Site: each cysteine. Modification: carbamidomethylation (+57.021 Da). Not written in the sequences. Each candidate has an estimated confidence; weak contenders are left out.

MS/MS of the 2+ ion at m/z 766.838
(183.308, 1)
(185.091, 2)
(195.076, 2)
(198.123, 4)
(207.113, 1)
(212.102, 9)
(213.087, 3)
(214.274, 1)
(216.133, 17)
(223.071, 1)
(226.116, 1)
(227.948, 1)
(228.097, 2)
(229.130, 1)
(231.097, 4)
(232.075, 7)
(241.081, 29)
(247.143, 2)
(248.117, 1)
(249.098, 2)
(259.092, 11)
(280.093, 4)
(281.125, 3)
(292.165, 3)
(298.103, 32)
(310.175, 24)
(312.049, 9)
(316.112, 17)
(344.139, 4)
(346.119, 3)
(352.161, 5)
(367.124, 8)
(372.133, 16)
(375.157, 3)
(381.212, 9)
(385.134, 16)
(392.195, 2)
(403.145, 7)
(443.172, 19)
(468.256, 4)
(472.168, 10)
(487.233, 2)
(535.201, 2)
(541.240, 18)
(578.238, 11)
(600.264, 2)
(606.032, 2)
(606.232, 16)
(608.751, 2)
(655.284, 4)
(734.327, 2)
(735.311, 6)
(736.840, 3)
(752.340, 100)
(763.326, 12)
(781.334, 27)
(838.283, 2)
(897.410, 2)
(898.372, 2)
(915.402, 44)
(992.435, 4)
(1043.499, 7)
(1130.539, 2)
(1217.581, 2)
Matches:
1. (+27.99)-ETGSSKYPNCAYK: 70%
2. ET(+27.99)GSSKYPNCAYK: 20%
Measured neutral mass: 1531.661 Da
Peaks accounted for (best match): {"y6": 752.340, "y7": 915.402, "b3-H2O": 298.103, "b2-H2O": 241.081, "b7": 781.334, "y2": 310.175, "internal PNCA": 443.172, "y4": 541.240, "b3": 316.112, "internal SK": 216.133, "internal PNCAY": 606.232, "b4-H2O": 385.134, "internal PNC": 372.133, "b7-H2O": 763.326, "b2": 259.092, "b5-H2O": 472.168, "internal PN": 212.102, "y3": 381.212, "b4": 403.145, "internal CA": 232.075, "y8": 1043.499, "y6-NH3": 735.311, "a2": 231.097, "internal SK-H2O": 198.123, "y5": 655.284, "b9": 992.435, "internal NCA": 346.119, "y2-H2O": 292.165, "y9": 1130.539, "b6-H2O": 600.264, "y7-NH3": 898.372}

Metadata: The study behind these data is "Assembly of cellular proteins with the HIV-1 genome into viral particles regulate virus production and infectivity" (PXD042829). The sample was taken from Homo sapiens. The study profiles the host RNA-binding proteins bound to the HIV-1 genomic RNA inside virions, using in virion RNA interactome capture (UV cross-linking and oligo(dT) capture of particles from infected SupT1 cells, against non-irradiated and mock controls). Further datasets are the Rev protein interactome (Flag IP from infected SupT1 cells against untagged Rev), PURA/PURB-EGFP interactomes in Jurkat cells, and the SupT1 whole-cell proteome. Conditions of this sample: strain: SupT1; material: virion RNA interactome capture eluate (oligo(dT) capture of purified viral particles). The peptides result from digestion with trypsin. Source instrument: Q Exactive. The software merged each recognised isotope cluster into one peak at charge 1.